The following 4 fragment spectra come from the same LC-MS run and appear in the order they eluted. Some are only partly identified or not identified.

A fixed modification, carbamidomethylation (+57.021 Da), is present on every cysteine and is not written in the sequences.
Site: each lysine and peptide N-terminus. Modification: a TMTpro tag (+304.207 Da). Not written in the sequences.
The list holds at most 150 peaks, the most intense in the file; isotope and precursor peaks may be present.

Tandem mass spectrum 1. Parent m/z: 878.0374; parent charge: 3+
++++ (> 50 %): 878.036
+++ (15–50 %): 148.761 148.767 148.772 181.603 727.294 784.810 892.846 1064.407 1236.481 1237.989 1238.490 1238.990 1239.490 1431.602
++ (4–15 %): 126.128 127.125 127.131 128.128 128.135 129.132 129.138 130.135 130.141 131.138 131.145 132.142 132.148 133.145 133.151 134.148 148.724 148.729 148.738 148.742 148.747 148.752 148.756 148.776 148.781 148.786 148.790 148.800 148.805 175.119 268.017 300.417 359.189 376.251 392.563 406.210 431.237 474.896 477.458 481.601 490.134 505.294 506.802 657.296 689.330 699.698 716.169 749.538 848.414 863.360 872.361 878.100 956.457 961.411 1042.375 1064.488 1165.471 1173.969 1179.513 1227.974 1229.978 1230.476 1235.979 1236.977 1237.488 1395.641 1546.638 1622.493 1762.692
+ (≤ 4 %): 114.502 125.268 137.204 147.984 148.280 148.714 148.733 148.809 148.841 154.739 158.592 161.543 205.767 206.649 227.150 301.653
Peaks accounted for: 175.119 y1, 431.237 y3, 956.457 y8, 1431.602 y12, 784.810 y13++, 892.846 y15++, 1064.407 y18++, 376.251 b1, 505.294 b2, 848.414 b5, 1064.488 b7, 657.296 y5-NH3, 872.361 parent-NH3+++, 878.036 parent+++, 126.128 reporter, 127.125 reporter, 127.131 reporter, 128.128 reporter, 128.135 reporter, 129.132 reporter, 129.138 reporter, 130.135 reporter, 130.141 reporter, 131.138 reporter, 131.145 reporter, 132.142 reporter, 132.148 reporter, 133.145 reporter, 133.151 reporter, 134.148 reporter
Assignment: AEPMDTDDNSNCPGQNEQQR with a sodium ion in place of a proton (+21.982 Da); the site is not settled, low, 40%

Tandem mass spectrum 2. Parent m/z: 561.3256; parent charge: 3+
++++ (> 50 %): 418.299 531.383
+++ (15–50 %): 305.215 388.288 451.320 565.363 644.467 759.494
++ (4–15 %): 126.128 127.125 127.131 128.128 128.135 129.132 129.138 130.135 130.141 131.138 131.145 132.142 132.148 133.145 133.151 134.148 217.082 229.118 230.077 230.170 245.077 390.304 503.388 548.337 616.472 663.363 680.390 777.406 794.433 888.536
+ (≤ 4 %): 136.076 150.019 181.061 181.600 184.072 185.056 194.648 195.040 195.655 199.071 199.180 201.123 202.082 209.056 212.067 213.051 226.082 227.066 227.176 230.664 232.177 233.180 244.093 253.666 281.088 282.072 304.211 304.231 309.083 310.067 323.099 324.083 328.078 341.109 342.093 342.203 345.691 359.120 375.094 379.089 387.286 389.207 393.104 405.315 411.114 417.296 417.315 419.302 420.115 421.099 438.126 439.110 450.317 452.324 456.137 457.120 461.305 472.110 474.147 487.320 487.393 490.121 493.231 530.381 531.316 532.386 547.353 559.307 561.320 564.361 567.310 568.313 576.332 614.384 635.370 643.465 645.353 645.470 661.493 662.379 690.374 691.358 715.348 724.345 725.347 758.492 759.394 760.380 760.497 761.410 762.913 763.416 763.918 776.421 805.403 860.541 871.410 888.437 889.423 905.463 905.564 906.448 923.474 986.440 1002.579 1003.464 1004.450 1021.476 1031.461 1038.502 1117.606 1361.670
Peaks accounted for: 451.320 y1, 565.363 y2, 680.390 y3, 794.433 y4, 923.474 y5, 1038.502 y6, 418.299 b1, 531.383 b2, 644.467 b3, 759.494 b4, 888.536 b5, 1002.579 b6, 1117.606 b7, 547.353 y2-H2O, 548.337 y2-NH3, 662.379 y3-H2O, 663.363 y3-NH3, 776.421 y4-H2O, 777.406 y4-NH3, 389.207 y4-NH3++, 905.463 y5-H2O, 906.448 y5-NH3, 1021.476 y6-NH3, 390.304 a1, 503.388 a2, 616.472 a3, 860.541 a5, 199.180 int. LI-CO, 201.123 int. ID-CO, 202.082 int. ND-CO, 217.082 int. DE-CO, 226.082 int. EN-H2O, 227.066 int. DE-H2O, 227.176 int. LI, 229.118 int. ID, 230.077 int. ND, 244.093 int. EN, 245.077 int. DE, 341.109 int. DEN-H2O, 342.203 int. LID, 359.120 int. DEN, 474.147 int. DEND, 305.215 intact tag, 126.128 reporter, 127.125 reporter, 127.131 reporter, 128.128 reporter, 128.135 reporter, 129.132 reporter, 129.138 reporter, 130.135 reporter, 130.141 reporter, 131.138 reporter, 131.145 reporter, 132.142 reporter, 132.148 reporter, 133.145 reporter, 133.151 reporter, 134.148 reporter, 419.302 b1 isotope, 452.324 y1 isotope, 532.386 b2 isotope, 645.470 b3 isotope, 760.497 b4 isotope
Assignment: ILIDENDNK, very high, 99%

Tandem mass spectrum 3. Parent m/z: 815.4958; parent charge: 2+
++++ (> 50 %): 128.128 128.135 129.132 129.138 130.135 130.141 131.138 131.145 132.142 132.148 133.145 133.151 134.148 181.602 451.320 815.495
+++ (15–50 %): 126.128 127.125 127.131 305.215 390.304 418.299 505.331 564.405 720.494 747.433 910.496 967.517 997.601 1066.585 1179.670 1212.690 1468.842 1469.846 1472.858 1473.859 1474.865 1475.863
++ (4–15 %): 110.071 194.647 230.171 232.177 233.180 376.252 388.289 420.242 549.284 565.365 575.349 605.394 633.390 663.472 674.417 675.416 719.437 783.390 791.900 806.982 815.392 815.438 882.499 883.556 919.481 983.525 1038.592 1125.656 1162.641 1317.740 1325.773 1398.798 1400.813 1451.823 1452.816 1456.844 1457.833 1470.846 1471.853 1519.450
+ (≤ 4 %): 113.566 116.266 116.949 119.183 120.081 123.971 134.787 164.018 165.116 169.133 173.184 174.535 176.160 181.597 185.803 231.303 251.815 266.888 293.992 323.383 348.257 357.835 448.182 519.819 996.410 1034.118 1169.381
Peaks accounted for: 451.320 y1, 564.405 y2, 663.472 y3, 720.494 y4, 883.556 y5, 997.601 y6, 1125.656 y7, 1212.690 y8, 418.299 b1, 505.331 b2, 633.390 b3, 747.433 b4, 910.496 b5, 967.517 b6, 1066.585 b7, 1179.670 b8, 1162.641 b8-NH3, 390.304 a1, 605.394 a3, 719.437 a4, 882.499 a5, 1038.592 a7, 806.982 parent-NH3++, 815.495 parent++, 305.215 intact tag, 126.128 reporter, 127.125 reporter, 127.131 reporter, 128.128 reporter, 128.135 reporter, 129.132 reporter, 129.138 reporter, 130.135 reporter, 130.141 reporter, 131.138 reporter, 131.145 reporter, 132.142 reporter, 132.148 reporter, 133.145 reporter, 133.151 reporter, 134.148 reporter
Assignment: LSQNYGVLK, very high, 99%

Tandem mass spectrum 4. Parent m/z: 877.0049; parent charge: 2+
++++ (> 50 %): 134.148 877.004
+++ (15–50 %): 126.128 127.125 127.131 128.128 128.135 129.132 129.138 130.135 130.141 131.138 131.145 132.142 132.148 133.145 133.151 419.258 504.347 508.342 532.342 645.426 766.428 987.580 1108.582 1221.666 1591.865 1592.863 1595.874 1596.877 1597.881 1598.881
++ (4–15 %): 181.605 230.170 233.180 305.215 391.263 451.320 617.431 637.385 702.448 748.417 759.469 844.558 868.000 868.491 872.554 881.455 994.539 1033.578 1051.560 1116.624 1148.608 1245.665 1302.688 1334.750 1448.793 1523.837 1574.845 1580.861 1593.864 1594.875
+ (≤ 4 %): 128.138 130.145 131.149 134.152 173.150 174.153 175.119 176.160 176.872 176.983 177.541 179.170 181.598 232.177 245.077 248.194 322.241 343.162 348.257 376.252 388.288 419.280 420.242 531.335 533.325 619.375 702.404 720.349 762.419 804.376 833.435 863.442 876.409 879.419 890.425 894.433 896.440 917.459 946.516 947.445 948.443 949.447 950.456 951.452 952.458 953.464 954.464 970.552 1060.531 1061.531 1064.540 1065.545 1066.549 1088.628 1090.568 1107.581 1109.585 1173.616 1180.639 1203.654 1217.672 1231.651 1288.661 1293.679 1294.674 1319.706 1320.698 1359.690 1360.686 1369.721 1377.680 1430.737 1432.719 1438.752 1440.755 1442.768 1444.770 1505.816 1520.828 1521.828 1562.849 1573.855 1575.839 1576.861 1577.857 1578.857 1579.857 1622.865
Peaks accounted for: 451.320 y1, 508.342 y2, 637.385 y3, 766.428 y4, 881.455 y5, 994.539 y6, 1051.560 y7, 1108.582 y8, 1221.666 y9, 1334.750 y10, 419.258 b1, 532.342 b2, 645.426 b3, 702.448 b4, 759.469 b5, 872.554 b6, 987.580 b7, 1116.624 b8, 1245.665 b9, 1302.688 b10, 619.375 y3-H2O, 748.417 y4-H2O, 863.442 y5-H2O, 1090.568 y8-H2O, 1203.654 y9-H2O, 970.552 b7-NH3, 391.263 a1, 504.347 a2, 617.431 a3, 844.558 a6, 1088.628 a8, 1217.672 a9, 868.000 parent-H2O++, 868.491 parent-NH3++, 877.004 parent++, 245.077 int. DE, 343.162 int. GGLD, 305.215 intact tag, 126.128 reporter, 127.125 reporter, 127.131 reporter, 128.128 reporter, 128.135 reporter, 128.138 reporter, 129.132 reporter, 129.138 reporter, 130.135 reporter, 130.141 reporter, 130.145 reporter, 131.138 reporter, 131.145 reporter, 131.149 reporter, 132.142 reporter, 132.148 reporter, 133.145 reporter, 133.151 reporter, 134.148 reporter, 134.152 reporter, 1109.585 y8 isotope
Assignment: NIIGGLDEEGK, very high, 99%

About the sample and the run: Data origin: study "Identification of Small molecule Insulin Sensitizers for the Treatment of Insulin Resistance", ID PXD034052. The sample derives from Mus musculus. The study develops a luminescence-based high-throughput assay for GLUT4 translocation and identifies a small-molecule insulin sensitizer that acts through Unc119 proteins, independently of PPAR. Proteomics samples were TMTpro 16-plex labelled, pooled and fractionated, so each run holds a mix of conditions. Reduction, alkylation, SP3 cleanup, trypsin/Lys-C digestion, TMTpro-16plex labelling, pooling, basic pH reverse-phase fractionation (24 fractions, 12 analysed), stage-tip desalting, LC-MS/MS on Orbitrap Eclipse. Digest: trypsin. Recorded with HCD fragmentation (instrument: Orbitrap Eclipse).